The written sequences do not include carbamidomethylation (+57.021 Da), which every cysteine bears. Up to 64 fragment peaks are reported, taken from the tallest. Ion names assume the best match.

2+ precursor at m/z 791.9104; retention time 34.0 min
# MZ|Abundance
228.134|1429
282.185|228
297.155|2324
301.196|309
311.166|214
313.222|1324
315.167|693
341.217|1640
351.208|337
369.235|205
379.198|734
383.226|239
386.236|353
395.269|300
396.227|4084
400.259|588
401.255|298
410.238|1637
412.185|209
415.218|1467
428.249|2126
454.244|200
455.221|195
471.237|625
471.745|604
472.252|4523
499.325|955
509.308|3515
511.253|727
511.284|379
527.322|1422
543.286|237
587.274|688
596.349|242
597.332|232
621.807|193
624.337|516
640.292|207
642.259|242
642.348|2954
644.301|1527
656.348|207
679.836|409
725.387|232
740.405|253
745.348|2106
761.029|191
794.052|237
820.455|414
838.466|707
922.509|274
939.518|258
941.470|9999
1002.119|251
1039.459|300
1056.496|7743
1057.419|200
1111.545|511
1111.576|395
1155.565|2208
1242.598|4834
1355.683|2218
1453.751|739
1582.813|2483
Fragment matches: 941.470 (y9), 1056.496 (y10), 1242.598 (y12), 472.252 (y4), 509.308 (b6-H2O), 642.348 (b7), 1582.813 (p), 1355.683 (y13), 1155.565 (y11), 428.249 (b5), 745.348 (y7), 341.217 (b4), 410.238 (b5-H2O), 644.301 (y6), 415.218 (internal-ISVD), 228.134 (b3), 527.322 (b6), 313.222 (a4), 499.325 (a6), 838.466 (b9), 587.274 (y5), 471.237 (y9 2+), 400.259 (a5), 624.337 (b7-H2O), 820.455 (b9-H2O), 1111.576 (b12), 1039.459 (y10-NH3), 939.518 (b10), 454.244 (y4-H2O), 455.221 (y4-NH3), 621.807 (y12 2+)
Potential peptides:
1. GAVISVDPVTGDPAER (almost certain)
Modified residues: none
Intensity explained: 78%
Cleavages seen: 9 of 15
From protein: TonB-dependent receptor (CCNA_01203, A0A0H3C6R8)
Location: 445-460
Species: Caulobacter vibrioides
Observed mass: 1581.806 Da
Order not shown by the fragments: G1-V3, P8-V9, P13-R16

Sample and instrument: Sampled organism(s): Caulobacter vibrioides NA1000. Sample details: strain: NA1000; material: whole cells. Digested with trypsin. Acquisition was done on timsTOF Pro.